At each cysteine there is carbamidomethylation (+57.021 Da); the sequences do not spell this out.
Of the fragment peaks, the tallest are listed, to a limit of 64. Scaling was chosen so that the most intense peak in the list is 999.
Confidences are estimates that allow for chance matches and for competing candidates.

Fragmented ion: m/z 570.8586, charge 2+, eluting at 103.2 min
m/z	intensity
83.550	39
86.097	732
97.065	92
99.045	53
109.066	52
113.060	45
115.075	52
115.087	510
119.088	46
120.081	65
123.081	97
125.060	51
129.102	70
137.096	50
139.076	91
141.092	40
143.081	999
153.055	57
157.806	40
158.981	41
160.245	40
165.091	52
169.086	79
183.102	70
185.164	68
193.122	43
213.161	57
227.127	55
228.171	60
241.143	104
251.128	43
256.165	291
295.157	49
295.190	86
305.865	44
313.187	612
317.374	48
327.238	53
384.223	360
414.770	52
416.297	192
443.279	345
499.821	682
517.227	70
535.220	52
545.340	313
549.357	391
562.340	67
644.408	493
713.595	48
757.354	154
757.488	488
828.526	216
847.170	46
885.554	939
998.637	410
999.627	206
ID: (+43.01)-VLGALVELRK 99%
Elemental formula: C51H93N15O14
Theoretical neutral mass: 1139.7026 Da
Protein's organism: Homo sapiens
Measured neutral mass: 1139.703 Da
Peaks accounted for: L/I immonium (86.097); a1 (115.087); y1-H2O (129.102); b1 (143.081); int(LV-CO) (185.164); int(LV) (213.161); a2 (228.171); b2 (256.165); b3 (313.187); b4 (384.223); y7++ (414.770); y3 (416.297); y8++ (443.279); y9++ (499.821); y4 (545.340); prec-NH3++ (562.340); y5 (644.408); y6 (757.488); y7 (828.526); y8 (885.554); y9 (998.637)

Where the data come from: The sample material stems from Homo sapiens. The peptides come from proteins digested with trypsin. Fragmentation technique: HCD.